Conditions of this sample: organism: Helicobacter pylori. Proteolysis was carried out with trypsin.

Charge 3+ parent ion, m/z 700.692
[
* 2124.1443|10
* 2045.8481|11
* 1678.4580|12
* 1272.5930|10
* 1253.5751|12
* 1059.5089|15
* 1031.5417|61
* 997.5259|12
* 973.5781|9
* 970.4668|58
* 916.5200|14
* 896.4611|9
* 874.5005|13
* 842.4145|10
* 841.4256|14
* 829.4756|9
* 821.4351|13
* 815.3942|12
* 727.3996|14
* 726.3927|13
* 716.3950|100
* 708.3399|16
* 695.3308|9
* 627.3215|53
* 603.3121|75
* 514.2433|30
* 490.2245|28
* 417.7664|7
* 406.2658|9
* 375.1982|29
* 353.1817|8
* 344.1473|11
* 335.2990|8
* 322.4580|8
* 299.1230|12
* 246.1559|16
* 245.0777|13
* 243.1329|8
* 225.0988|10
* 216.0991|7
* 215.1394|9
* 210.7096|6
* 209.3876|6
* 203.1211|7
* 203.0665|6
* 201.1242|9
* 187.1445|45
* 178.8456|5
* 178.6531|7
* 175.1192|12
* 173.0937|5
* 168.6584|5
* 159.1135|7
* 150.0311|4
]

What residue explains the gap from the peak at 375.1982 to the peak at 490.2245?
The gap comes to 115.0263. The residue that fits is aspartate (D), residue mass 115.0269.

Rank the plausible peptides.
SHAFAIVDEVDSILIDEAR (prob. 99%)

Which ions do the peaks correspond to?
175.12 = y1; 201.12 = int SI; 203.07 = int DS; 225.10 = b2; 245.08 = int DE; 246.16 = y2; 344.15 = int VDE; 375.20 = y3; 490.22 = y4; 514.24 = b5; 603.31 = y5; 627.32 = b6; 716.40 = y6; 726.39 = b7; 829.48 = y7; 841.43 = b8; 916.52 = y8; 970.47 = b9; 1031.54 = y9; 1253.58 = b12-H2O